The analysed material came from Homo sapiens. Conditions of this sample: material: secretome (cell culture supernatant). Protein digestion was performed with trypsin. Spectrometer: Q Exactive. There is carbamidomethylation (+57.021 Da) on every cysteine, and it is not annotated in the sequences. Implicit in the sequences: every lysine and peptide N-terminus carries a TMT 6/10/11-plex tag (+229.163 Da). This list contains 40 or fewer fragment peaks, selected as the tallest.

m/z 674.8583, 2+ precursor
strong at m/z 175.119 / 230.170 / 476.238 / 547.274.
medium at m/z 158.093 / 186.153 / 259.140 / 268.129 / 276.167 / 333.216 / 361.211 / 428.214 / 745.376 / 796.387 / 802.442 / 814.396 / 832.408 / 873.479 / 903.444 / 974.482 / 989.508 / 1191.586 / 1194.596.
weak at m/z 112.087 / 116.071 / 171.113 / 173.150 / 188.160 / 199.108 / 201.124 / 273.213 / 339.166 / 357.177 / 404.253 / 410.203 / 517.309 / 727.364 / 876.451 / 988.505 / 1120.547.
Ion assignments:
y1+	175.119
y2+	276.167
y5+	517.309
y8+	802.442
y9+	873.479
y10+	988.505
b1+	361.211
b2+	476.238
b3+	547.274
b5+	745.376
b6+	832.408
b7+	903.444
b8+	974.482
y1-NH3+	158.093
y2-NH3+	259.140
b5-H2O+	727.364
b6-H2O+	814.396
a1+	333.216
AV internal	171.113
PT internal	199.108
VT internal	201.124
APTS internal	357.177
PTSAA internal	428.214
imm R-NH3	112.087
tag ion	230.170
Sequences that fit:
1. MDAPTSAAVTR (high, 99%)
Mods: only the fixed ones
Chemical formula: C53[13C]4H98N15[15N]O19S
Monoisotopic mass: 1347.7019 Da
Intensity explained: 76%
Bond coverage: 9 of 10
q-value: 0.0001
Neutral mass: 1347.702 Da